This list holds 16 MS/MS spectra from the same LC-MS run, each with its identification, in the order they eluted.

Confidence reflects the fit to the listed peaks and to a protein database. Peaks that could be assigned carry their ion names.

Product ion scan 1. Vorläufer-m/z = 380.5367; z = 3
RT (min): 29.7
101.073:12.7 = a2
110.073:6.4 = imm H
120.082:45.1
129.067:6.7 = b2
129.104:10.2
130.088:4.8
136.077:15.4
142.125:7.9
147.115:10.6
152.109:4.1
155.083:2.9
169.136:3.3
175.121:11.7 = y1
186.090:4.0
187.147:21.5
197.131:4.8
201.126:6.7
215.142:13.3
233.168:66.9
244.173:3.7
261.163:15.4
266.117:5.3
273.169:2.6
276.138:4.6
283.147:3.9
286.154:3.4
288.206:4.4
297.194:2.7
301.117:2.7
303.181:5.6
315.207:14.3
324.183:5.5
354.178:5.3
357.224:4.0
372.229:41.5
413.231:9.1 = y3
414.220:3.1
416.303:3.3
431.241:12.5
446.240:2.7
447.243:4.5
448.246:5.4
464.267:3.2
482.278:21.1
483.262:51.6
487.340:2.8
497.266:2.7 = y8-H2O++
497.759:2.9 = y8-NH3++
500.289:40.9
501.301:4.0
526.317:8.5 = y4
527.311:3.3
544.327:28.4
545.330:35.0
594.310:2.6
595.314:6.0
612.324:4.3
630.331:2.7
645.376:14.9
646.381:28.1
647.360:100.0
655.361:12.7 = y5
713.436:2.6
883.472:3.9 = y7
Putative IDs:
- AGQDIELTHR (highly likely)
Chemical formula: C47H78N16O17; Share of listed intensity explained: 10%

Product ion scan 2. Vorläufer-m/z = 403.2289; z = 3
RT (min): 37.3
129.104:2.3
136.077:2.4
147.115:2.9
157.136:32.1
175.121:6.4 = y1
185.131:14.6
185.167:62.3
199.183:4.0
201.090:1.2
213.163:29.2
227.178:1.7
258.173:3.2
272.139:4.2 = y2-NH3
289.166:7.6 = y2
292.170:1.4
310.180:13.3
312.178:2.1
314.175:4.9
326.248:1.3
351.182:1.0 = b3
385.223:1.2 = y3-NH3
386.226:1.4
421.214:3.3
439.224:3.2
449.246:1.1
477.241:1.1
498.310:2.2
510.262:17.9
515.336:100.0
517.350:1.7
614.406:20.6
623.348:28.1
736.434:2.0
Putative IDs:
- NVHLINDINR (highly likely)
Chemical formula: C51H86N18O16; Share of listed intensity explained: 5%

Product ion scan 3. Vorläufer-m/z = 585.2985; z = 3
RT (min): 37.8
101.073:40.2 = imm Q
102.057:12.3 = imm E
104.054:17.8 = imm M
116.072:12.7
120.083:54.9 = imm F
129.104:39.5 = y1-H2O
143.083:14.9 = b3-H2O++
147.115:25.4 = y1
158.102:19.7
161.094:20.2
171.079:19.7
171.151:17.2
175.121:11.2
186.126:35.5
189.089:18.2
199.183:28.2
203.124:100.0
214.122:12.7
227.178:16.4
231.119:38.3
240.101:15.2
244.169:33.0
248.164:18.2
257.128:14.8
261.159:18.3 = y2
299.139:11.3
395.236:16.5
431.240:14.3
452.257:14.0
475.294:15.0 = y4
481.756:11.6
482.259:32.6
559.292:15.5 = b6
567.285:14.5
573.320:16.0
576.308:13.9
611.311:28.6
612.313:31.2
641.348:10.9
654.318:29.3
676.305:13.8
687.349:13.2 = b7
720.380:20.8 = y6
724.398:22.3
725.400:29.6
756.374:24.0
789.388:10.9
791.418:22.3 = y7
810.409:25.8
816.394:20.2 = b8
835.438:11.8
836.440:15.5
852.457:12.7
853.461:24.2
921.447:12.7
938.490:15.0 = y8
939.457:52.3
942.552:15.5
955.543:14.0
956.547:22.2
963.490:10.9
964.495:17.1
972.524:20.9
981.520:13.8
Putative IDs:
- KSSAGQQEFANMTINK (almost certain)
Chemical formula: C73H120N22O26S; Share of listed intensity explained: 25%
Probable co-eluting peptide: STQQITDFTK (2+, m/z 584.80): b2 = 189.089, y2 = 248.164, y3 = 395.236, y5 = 611.311, y6 = 724.398, y7 = 852.457, b8 = 921.447

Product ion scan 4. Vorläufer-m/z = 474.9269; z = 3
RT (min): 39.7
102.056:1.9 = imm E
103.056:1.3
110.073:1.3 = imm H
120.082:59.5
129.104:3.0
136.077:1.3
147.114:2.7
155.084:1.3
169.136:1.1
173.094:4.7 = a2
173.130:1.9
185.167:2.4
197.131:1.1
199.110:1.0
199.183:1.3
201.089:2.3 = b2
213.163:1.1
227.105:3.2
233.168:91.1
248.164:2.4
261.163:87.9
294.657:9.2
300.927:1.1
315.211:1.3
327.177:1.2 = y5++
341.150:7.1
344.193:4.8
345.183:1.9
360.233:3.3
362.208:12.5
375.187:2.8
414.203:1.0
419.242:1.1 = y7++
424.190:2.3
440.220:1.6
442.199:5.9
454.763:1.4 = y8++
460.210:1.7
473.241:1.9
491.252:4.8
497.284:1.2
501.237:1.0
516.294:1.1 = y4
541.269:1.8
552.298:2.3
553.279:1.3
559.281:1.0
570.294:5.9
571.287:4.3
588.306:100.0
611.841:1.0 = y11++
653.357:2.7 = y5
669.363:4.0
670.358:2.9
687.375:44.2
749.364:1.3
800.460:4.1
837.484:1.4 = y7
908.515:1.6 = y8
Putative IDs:
- AENSLAALHNLNR (highly likely)
Chemical formula: C59H99N21O20; Share of listed intensity explained: 4%

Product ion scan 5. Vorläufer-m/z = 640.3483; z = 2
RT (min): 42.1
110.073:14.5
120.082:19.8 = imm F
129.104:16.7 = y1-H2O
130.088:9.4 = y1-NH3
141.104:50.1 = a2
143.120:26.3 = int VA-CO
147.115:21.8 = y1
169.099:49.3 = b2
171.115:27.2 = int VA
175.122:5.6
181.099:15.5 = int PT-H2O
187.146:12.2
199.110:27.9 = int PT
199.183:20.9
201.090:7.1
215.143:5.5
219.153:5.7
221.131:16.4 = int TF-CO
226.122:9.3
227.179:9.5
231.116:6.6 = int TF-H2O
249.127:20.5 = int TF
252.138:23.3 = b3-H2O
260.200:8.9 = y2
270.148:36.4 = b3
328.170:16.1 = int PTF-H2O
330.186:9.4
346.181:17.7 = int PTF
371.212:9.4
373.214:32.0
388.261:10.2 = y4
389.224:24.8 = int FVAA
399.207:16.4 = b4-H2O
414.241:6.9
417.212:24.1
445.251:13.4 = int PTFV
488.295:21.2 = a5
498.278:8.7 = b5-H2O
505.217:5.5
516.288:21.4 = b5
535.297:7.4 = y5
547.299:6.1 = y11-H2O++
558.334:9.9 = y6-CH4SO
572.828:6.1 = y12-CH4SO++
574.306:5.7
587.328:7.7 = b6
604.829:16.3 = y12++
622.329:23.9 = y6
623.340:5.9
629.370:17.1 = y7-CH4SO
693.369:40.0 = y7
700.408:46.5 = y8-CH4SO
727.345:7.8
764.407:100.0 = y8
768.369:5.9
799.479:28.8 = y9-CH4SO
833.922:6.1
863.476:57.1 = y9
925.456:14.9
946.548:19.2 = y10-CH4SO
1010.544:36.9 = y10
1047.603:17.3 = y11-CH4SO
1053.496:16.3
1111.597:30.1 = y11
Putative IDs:
- APTFVAASM[Oxidation]GAIK (almost certain)
Chemical formula: C57H94N14O17S; Share of listed intensity explained: 81%

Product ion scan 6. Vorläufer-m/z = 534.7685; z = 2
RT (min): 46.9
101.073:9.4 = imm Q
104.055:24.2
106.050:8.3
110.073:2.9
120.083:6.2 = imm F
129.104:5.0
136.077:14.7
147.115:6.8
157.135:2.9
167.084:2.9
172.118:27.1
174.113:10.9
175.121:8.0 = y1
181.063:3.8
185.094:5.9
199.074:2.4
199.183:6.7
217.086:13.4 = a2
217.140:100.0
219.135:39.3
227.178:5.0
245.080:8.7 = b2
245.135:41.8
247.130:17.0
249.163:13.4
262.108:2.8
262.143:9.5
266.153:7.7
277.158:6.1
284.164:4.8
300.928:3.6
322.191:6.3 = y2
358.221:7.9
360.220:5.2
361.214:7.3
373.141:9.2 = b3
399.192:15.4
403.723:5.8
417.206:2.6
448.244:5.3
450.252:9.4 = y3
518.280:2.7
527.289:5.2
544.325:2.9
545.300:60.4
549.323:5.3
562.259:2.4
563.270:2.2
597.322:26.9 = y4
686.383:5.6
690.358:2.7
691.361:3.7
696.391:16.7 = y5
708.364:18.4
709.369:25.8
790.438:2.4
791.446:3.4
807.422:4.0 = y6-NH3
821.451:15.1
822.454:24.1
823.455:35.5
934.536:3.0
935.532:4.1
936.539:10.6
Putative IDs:
- DEQVFQFR (highly likely)
Chemical formula: C48H69N13O15; Share of listed intensity explained: 15%
Probable co-eluting peptide: MLLYPSVDK (2+, m/z 533.29): y1 = 147.115, b2 = 245.135, y2 = 262.143, b3 = 358.221, y3 = 361.214, y4 = 448.244, y5 = 545.300, y6 = 708.364, y7 = 821.451, y8 = 934.536

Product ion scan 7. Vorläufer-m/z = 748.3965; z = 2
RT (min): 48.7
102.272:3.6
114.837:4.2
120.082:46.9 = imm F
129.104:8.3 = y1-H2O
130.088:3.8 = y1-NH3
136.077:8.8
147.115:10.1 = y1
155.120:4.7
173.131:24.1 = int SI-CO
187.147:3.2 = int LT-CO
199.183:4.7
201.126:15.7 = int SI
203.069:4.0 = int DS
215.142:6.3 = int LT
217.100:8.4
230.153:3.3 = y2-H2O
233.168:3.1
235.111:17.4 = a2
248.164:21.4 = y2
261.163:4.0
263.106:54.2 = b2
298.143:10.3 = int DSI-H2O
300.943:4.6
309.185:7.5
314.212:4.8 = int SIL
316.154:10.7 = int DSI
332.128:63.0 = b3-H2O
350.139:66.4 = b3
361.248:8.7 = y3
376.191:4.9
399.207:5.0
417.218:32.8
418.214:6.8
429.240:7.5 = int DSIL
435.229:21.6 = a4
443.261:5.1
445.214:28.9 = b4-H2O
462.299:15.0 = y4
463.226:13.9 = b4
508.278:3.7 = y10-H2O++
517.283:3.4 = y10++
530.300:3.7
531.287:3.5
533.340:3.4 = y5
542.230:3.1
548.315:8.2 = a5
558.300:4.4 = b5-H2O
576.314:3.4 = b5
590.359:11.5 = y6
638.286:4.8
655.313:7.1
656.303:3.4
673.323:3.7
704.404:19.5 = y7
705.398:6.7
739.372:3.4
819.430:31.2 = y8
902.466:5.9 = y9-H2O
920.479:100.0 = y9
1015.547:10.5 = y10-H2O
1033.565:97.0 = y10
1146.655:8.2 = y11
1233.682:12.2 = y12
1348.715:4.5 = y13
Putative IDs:
- FDSILTDNGATITK (almost certain)
Chemical formula: C65H106N16O24; Share of listed intensity explained: 84%

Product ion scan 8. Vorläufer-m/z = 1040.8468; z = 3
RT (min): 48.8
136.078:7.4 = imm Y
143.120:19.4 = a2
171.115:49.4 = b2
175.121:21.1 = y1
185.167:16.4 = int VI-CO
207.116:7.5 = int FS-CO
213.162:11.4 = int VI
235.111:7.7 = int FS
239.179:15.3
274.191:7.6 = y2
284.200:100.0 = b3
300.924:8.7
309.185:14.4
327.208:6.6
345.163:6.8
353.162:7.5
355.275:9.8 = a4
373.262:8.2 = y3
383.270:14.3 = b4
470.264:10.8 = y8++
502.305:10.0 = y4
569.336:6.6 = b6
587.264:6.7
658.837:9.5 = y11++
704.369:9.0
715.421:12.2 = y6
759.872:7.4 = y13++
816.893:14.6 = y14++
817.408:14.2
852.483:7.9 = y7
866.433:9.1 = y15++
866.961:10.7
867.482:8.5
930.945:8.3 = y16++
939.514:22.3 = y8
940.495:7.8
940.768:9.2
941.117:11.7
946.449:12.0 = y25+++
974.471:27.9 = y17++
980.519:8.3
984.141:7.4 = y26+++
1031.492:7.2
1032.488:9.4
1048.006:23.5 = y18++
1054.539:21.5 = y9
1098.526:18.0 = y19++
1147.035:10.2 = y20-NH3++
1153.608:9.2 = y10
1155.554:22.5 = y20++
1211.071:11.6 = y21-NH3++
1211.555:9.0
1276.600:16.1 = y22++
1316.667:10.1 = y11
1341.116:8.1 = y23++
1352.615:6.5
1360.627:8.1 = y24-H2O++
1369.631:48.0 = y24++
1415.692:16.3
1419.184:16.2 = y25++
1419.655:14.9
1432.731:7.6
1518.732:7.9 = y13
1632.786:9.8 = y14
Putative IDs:
- AVIVGENQNTFSEVNSDYVDSHNVEVVR (almost certain)
Chemical formula: C133H206N38O49; Share of listed intensity explained: 76%

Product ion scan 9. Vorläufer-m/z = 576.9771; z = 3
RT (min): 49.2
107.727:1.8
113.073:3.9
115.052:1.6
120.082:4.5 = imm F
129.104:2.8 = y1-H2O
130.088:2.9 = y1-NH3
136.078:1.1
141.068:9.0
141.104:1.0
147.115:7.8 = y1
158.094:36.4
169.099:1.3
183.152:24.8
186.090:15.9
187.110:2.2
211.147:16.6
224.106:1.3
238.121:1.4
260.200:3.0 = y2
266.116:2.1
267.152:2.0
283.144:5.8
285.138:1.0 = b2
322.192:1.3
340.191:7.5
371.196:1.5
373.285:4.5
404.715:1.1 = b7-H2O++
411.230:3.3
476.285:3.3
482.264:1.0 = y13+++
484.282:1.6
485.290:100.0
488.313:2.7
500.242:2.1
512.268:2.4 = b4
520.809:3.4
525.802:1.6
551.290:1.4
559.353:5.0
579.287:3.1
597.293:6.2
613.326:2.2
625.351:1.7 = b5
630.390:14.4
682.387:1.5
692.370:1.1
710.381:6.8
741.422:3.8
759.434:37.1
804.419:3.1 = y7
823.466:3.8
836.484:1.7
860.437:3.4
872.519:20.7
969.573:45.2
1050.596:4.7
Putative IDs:
- HFLNINSVNESDVLK (highly likely)
Chemical formula: C76H121N21O25; Share of listed intensity explained: 7%
Probable co-eluting peptide: NAPLEAADLIK (2+, m/z 577.83): b2 = 186.090, b3 = 283.144, y3 = 373.285, y4 = 488.313, y5 = 559.353, y6 = 630.390, y7 = 759.434, y8 = 872.519, y9 = 969.573

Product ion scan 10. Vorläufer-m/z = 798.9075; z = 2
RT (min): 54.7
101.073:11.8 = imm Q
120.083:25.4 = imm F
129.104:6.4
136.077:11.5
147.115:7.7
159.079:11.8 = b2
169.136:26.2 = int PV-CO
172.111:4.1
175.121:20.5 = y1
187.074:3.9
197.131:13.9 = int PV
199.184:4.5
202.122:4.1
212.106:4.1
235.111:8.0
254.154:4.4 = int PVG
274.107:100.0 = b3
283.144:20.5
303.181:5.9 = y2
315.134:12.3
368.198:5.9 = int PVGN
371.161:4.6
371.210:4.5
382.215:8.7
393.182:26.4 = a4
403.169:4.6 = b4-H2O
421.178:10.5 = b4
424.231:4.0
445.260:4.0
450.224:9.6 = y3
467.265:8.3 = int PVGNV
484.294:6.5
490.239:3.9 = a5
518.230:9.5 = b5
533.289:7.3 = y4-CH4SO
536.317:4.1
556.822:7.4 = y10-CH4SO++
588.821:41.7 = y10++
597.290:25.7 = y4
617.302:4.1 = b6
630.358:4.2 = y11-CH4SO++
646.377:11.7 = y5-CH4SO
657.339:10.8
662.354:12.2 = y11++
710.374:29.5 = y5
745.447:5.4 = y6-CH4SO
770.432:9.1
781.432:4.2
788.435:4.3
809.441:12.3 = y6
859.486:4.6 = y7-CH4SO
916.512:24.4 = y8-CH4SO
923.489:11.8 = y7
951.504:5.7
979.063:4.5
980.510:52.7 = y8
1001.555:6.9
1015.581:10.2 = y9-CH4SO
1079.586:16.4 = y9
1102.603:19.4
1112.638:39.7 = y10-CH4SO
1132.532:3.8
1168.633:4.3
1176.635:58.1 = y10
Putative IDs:
- TGDFPVGNVIFM[Oxidation]QR (almost certain)
Chemical formula: C71H109N19O21S; Share of listed intensity explained: 78%

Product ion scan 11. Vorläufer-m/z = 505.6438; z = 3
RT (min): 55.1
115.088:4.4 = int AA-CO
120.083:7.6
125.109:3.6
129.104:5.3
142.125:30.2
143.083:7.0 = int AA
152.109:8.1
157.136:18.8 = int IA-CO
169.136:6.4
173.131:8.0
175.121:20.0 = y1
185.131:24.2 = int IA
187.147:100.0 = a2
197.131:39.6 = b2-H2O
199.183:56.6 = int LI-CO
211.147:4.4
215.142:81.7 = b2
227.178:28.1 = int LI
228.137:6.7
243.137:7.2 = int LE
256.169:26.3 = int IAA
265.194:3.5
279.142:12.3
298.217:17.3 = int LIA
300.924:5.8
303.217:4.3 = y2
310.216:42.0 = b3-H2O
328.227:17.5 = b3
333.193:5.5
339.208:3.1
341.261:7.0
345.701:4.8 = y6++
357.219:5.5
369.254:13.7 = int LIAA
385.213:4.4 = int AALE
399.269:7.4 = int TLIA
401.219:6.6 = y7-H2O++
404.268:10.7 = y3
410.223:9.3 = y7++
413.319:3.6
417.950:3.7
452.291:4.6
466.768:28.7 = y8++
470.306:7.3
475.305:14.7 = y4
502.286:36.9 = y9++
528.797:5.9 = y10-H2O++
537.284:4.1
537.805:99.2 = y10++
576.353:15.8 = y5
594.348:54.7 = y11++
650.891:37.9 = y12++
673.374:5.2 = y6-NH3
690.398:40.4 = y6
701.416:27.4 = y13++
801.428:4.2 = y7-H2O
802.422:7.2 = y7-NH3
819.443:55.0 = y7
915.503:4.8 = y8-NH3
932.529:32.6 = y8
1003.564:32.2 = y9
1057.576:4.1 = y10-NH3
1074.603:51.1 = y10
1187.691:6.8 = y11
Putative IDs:
- ITLIAALENTATKR (almost certain)
Chemical formula: C66H119N19O21; Share of listed intensity explained: 88%

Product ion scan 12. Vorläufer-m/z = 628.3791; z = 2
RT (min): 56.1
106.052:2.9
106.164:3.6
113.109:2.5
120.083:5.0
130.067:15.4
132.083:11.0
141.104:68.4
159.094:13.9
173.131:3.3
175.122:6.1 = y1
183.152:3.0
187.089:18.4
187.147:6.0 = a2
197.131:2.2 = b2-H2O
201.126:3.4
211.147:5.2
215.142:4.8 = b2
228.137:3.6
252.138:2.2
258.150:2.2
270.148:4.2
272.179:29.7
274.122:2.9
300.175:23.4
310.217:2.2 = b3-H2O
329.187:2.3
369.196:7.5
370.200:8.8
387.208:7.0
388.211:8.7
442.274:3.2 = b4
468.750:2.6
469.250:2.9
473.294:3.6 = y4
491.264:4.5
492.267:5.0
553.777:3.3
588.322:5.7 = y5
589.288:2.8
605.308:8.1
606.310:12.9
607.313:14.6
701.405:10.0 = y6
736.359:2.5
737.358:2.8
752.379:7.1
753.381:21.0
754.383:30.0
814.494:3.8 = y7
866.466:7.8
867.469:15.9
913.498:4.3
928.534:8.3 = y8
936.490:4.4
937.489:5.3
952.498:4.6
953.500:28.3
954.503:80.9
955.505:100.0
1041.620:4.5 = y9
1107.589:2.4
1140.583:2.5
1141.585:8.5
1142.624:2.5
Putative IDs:
- ITINIIDQIGR (highly likely)
Chemical formula: C55H98N16O17; Share of listed intensity explained: 9%

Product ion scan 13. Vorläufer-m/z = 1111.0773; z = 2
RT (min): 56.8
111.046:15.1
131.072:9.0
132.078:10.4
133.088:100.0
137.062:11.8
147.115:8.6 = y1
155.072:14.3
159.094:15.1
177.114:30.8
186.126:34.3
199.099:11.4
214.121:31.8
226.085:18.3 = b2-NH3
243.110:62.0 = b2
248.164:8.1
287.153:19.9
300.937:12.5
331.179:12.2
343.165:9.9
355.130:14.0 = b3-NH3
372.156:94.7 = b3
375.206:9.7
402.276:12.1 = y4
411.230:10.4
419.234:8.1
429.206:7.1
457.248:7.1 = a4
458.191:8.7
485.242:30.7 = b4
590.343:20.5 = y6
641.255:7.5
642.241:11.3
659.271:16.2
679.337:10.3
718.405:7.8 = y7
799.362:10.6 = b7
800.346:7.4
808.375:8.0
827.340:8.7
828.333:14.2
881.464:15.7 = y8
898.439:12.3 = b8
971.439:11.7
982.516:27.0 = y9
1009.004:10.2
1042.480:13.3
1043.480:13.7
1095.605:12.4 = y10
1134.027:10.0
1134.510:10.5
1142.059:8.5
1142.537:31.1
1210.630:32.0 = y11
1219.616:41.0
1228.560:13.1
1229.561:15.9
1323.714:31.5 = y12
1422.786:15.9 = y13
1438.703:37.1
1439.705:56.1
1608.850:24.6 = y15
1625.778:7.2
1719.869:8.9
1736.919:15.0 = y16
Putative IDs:
- NQEIQGEVIDITYQGMGVVK (almost certain)
Chemical formula: C96H157N25O33S; Share of listed intensity explained: 38%

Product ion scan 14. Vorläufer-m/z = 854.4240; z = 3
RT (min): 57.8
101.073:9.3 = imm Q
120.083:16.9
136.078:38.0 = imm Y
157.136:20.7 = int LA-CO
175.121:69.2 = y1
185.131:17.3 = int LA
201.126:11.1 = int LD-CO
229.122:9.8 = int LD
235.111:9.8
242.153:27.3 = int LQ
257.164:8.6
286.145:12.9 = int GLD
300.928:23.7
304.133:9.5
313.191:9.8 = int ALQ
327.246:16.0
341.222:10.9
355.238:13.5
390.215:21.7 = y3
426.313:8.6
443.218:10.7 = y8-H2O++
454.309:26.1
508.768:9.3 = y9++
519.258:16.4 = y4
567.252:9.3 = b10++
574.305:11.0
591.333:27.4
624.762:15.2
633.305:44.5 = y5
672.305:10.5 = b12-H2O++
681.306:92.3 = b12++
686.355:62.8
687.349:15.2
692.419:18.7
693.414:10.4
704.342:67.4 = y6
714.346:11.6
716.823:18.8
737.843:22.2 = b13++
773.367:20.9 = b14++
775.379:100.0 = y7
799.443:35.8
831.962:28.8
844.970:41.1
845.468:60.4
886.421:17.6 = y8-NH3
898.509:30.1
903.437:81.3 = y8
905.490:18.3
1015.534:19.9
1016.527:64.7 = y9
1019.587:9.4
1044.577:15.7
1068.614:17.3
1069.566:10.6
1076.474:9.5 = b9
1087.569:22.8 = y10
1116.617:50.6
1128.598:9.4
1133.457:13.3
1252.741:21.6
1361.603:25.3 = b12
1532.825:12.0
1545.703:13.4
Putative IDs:
- LPMHTDMSYGLDLALQAANESQR (almost certain)
Chemical formula: C108H173N31O37S2; Share of listed intensity explained: 54%

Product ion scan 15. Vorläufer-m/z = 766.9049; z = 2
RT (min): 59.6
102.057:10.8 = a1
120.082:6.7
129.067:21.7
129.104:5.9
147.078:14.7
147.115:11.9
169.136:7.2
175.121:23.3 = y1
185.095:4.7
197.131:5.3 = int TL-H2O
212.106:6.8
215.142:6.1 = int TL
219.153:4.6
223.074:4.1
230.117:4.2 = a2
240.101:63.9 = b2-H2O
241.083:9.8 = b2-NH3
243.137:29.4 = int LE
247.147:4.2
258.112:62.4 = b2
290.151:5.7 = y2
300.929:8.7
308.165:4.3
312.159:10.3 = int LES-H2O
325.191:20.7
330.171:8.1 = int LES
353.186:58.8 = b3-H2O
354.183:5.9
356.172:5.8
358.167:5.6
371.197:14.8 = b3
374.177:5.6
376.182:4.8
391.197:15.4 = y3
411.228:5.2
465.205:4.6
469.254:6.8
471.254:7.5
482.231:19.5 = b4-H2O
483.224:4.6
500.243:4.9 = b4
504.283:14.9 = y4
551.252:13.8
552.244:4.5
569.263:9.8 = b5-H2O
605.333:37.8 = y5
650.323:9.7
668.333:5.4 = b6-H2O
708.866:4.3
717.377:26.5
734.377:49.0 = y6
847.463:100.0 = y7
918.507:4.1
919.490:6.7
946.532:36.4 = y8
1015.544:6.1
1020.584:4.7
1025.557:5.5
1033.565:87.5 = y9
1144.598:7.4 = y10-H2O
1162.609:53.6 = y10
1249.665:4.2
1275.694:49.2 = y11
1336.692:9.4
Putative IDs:
- EQLESVLETLTDR (almost certain)
Chemical formula: C64H109N17O26; Share of listed intensity explained: 74%

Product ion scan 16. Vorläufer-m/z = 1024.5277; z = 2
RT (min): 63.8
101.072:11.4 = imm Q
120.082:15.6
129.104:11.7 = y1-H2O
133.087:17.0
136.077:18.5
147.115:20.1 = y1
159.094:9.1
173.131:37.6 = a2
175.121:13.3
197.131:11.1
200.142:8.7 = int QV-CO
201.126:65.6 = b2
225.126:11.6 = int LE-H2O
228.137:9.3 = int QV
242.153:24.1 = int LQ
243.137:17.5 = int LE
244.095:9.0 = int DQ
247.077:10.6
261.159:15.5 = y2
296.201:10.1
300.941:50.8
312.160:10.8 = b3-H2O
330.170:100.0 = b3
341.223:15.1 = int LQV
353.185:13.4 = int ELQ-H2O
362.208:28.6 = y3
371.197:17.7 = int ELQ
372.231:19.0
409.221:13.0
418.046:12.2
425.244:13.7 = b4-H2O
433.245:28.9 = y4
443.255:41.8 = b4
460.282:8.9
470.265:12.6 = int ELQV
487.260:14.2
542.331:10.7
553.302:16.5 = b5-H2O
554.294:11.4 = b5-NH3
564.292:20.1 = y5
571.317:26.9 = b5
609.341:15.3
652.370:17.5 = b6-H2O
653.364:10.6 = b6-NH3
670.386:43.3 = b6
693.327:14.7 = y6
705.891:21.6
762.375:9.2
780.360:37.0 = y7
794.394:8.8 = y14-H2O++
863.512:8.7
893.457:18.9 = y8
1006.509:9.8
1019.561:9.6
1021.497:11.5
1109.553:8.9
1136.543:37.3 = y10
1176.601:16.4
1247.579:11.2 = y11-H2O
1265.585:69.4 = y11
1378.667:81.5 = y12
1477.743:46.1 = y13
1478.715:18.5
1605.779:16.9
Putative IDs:
- SLELQVIEDQLSEMATNK (almost certain)
Chemical formula: C86H146N22O33S; Share of listed intensity explained: 72%

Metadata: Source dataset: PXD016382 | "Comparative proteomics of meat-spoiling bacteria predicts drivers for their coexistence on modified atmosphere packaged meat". The sample: material: bacterial cells; medium: meat simulation medium; time: exponential growth phase. Proteins were subjected to digestion with trypsin. The measurements used Q Exactive HF-X as the mass spectrometer and HCD for fragmentation.